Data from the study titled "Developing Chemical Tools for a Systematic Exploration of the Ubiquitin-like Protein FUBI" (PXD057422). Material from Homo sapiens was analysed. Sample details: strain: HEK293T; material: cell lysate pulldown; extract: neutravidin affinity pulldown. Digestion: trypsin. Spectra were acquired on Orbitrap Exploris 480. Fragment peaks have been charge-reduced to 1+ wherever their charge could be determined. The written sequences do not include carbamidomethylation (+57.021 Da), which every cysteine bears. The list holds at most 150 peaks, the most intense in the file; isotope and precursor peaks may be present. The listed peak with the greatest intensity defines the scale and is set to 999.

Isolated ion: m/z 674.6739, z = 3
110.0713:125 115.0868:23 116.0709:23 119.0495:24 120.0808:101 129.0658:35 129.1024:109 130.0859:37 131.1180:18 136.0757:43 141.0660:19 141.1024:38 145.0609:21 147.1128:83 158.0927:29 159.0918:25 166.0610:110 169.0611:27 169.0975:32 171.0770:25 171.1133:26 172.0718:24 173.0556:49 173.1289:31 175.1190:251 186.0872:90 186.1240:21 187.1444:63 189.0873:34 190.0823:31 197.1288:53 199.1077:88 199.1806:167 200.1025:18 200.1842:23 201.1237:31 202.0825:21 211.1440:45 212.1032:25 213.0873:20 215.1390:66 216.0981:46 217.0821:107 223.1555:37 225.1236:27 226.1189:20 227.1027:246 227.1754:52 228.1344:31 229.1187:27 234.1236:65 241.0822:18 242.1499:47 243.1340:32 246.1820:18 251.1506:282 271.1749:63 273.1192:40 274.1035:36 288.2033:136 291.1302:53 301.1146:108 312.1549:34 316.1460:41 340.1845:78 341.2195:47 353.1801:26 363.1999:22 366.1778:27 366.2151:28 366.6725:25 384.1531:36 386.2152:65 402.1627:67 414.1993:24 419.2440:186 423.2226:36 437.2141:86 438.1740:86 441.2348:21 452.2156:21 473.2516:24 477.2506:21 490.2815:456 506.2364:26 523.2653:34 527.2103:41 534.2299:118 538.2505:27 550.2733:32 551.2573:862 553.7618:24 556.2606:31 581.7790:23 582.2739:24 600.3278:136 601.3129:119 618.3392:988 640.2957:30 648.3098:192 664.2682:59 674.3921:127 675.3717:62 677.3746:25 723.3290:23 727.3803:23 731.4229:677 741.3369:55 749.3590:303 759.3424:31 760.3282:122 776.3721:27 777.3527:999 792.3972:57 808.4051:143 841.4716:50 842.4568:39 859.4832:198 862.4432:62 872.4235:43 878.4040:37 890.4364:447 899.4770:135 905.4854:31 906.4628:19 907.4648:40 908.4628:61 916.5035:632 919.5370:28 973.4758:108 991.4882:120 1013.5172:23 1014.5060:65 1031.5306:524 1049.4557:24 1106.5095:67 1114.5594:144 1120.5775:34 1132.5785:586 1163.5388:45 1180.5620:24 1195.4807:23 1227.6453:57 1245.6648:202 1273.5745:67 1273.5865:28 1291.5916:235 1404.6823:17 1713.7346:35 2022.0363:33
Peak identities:
- imm(H), 110.0713
- int. DG-CO, 145.0609
- y1-NH3, 158.0927
- int. DG, 173.0556
- y1, 175.1190
- int. AN, 186.0872
- int. LT-CO, 187.1444
- int. TD-CO, 189.0873
- int. LT-H2O, 197.1288
- int. PE-CO, 199.1077
- int. QA, 200.1025
- int. NP, 212.1032
- int. LT, 215.1390
- int. TD, 217.0821
- a2, 223.1555
- int. EL-H2O, 225.1236
- int. PE, 227.1027
- int. QI, 242.1499
- int. EL, 243.1340
- b2, 251.1506
- y2-NH3, 271.1749
- int. TDG, 274.1035
- y2, 288.2033
- int. N(deam)AN, 301.1146
- b6-NH3 2+, 316.1460
- int. PEL, 340.1845
- b3, 366.1778
- y6 2+, 366.2151
- int. TDGQ, 402.1627
- int. DGQI, 414.1993
- y3, 419.2440
- b4, 437.2141
- int. HN(deam)AN, 438.1740
- int. PELT, 441.2348
- y4-NH3, 473.2516
- y4, 490.2815
- a5, 523.2653
- b5-NH3, 534.2299
- b5, 551.2573
- b10 2+, 553.7618
- int. PELTD, 556.2606
- b11 2+, 582.2739
- y5-NH3, 601.3129
- y5, 618.3392
- b6, 648.3098
- y13-H2O 2+, 727.3803
- y6, 731.4229
- a7, 749.3590
- b7-H2O, 759.3424
- b7-NH3, 760.3282
- b7, 777.3527
- y7-NH3, 842.4568
- y7, 859.4832
- a8, 862.4432
- b8-H2O, 872.4235
- b8, 890.4364
- y8-NH3, 899.4770
- y8, 916.5035
- b9-H2O, 973.4758
- b9, 991.4882
- y9-H2O, 1013.5172
- y9-NH3, 1014.5060
- y9, 1031.5306
- b10, 1106.5095
- y10-H2O, 1114.5594
- y10, 1132.5785
- b11, 1163.5388
- y11-H2O, 1227.6453
- y11, 1245.6648
- b12-H2O, 1273.5745
- b12, 1291.5916
- b13, 1404.6823
Rank 1: IHN(deam)ANPELTDGQIQAMLR
Confidence: 95%
Modified residues: deamidation on N3
Formula: C85H140N26O29S
Theoretical neutral mass: 2021.0000 Da
Backbone bonds with an ion: 16 of 17
Source protein: Acetyl-CoA carboxylase 1 (ACACA, Q13085)
Species: Homo sapiens
Order not shown by the fragments: I1-H2